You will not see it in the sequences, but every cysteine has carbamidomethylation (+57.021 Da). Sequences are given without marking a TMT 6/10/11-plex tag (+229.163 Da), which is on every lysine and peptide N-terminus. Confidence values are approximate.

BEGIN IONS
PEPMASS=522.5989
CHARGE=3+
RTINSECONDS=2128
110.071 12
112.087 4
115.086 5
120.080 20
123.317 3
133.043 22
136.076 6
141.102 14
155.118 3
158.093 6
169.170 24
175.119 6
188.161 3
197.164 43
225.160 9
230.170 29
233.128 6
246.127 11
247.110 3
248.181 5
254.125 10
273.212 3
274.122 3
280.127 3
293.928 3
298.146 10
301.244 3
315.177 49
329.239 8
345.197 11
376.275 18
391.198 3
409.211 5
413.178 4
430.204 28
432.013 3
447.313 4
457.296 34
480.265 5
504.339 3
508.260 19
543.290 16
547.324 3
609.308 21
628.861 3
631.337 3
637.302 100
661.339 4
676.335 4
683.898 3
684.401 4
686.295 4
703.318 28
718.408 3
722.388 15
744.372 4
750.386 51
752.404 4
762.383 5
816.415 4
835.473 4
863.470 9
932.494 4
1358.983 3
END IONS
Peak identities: y1 +R 175.119 | y3 +GT(-18.01) 315.177 | y3++ 158.093 | y4 +D 430.204 | y5 +L 543.290 | y6 +C 703.318 | b1 +D 345.197 | b2 +Y 508.260 | b3 +E 637.302 | b4 +L 750.386 | b5 +L 863.470 | y4-NH3 413.178 | y6-NH3 686.295 | a2 480.265 | a3 609.308 | a4 722.388 | a5 835.473 | int. LC-CO 246.127 | int. LC 274.122 | imm. R-NH3 112.087 | imm. C(cam) 133.043 | imm. Y 136.076 | whole tag 230.170
Possible sequences:
* DYELLCLDGT(-18.01)R - 0.85
Theoretical neutral mass: 1564.7758 Da; Precursor mass error: -0.6 ppm; Explained intensity: 60%; Bond coverage: 9 of 10; Source protein: Serotransferrin (TF, P02787); Taxon: Homo sapiens; Order not fixed by the main ion series: G9-T10

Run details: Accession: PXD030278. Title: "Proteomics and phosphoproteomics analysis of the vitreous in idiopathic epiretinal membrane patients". Biological source: Homo sapiens. Protein cleavage by trypsin. MS instrument: Orbitrap Exploris 480 | fragmentation: HCD.